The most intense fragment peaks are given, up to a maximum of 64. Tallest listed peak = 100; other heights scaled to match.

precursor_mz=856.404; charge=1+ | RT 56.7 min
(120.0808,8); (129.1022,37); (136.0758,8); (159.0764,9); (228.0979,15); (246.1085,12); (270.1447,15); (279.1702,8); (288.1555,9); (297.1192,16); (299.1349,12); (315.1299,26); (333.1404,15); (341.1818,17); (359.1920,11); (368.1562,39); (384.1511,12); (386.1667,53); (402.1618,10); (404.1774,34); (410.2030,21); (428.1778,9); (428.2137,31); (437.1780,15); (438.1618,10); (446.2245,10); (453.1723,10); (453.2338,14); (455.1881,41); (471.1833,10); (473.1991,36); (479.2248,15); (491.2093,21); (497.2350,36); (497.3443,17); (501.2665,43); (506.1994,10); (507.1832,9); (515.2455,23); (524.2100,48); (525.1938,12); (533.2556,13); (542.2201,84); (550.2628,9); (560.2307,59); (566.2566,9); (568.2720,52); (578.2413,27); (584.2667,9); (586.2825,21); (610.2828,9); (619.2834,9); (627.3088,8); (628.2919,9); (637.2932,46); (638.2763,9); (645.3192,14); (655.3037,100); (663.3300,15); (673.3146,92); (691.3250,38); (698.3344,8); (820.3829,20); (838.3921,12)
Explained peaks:
y2 279.17
y4 453.23
y7 698.33
b2 159.08
b3 246.11
b4 333.14
b5 404.18
b6 491.21
b7 578.24
b8 691.33
b4-H2O 315.13
b5-H2O 386.17
b6-H2O 473.20
b7-H2O 560.23
b8-H2O 673.31
a8 663.33
p-H2O 838.39
SSL-H2O internal 270.14
SSL internal 288.16
ASSL internal 359.19
immonium F 120.08
Top candidate: SASSASSLF
Confidence: 99%
Could also be: none
Chemical formula: C36H57N9O15; Monoisotopic mass: 855.3974 Da; Matched intensity: 35%; Bond coverage: 7 of 8; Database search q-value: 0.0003; Source protein: Pumilio homolog 1 (PUM1, Q14671); Protein positions: 797-805; Protein's organism: Homo sapiens; Neutral mass: 855.397 Da; Order taken from the database: S1-A2

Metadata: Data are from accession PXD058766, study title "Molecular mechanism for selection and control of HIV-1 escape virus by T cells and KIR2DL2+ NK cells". Species in the dataset: Homo sapiens and Human immunodeficiency virus 1. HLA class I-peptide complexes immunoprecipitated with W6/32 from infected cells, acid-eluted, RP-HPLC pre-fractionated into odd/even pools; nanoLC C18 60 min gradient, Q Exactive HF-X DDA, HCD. Sample details: strain: CD4.221-C*12:02; material: B lymphoblastoid cells; treatment: HIV-1 NL4-3 PolV472A infection; genotype: virus Pol V472A mutant; time: 3 days post infection; extract: HLA class I peptides (W6/32 immunoprecipitation); fraction: even fraction pool. Peptides analyzed as is, no protease digest.